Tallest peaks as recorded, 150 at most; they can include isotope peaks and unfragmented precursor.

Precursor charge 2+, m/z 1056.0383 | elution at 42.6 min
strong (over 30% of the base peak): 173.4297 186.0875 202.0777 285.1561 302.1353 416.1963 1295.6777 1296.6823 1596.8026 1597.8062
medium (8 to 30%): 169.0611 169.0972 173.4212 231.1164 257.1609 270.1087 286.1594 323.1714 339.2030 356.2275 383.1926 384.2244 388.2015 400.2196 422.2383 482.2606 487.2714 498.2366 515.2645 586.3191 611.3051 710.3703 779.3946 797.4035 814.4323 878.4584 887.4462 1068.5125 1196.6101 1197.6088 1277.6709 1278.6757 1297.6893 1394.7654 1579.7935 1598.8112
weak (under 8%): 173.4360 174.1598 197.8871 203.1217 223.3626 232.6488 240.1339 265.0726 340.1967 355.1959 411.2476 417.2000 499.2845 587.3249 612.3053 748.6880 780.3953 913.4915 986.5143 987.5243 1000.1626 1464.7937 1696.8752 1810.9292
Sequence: ANVMVPGDIVEVSVGDKVPAD - 0.85 / something unlisted - 0.15
Modifications: none
Elemental formula: C91H151N23O32S
Calculated mass: 2110.0616 Da
Precursor mass error: +0.2 ppm
Share of listed intensity explained: 52%
Backbone bonds with an ion: 7 of 20
Residues whose order the peaks leave open: A1-N2, P6-E11, S13-V18, P19-D21
Matched peaks:
b2-17: 169.0611
b2: 186.0875
a3: 257.1609
PGD internal: 270.1087
b3: 285.1561
b3 iso1: 286.1594
y3: 302.1353
y4-18: 383.1926
a4: 388.2015
VGDK internal: 400.2196
b4: 416.1963
b4 iso1: 417.2000
PGDIV internal: 482.2606
a5: 487.2714
b5-17: 498.2366
b5: 515.2645
PGDIVE internal: 611.3051
PGDIVE internal iso1: 612.3053
y9: 887.4462
y10: 986.5143
y10 iso1: 987.5243
y12-18: 1196.6101
y12-18 iso1: 1197.6088
y16-17: 1579.7935
y16: 1596.8026
y16 iso1: 1597.8062
y16 iso2: 1598.8112

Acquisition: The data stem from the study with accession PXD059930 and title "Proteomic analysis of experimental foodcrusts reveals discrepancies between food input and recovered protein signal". The protein sample was treated with trypsin for digestion. Spectra were recorded on Orbitrap Fusion using HCD fragmentation.